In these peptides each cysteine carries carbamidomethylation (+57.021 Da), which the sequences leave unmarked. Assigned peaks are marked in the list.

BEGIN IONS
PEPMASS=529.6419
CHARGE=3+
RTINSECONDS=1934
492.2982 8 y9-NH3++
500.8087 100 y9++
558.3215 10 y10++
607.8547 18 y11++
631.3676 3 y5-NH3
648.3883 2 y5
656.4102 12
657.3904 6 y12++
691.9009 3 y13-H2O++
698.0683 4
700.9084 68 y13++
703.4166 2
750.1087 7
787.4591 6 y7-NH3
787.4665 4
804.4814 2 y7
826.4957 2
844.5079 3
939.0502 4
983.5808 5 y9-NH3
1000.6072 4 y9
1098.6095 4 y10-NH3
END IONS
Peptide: SVSVVDPVGVGIFRR (prob. 99%)
Mods: none; Elemental formula: C71H119N21O20; Mass error: +6.2 ppm; Matched intensity: 86%

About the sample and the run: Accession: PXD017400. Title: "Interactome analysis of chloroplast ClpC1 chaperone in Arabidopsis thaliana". The origin of the sample is Arabidopsis thaliana. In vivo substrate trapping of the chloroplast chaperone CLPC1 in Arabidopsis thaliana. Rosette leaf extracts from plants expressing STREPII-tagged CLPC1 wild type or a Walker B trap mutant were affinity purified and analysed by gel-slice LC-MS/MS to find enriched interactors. Sample conditions: material: rosette leaf, StrepTactin affinity eluate. Enzymatic digestion was performed using trypsin. Acquisition was done on Q Exactive.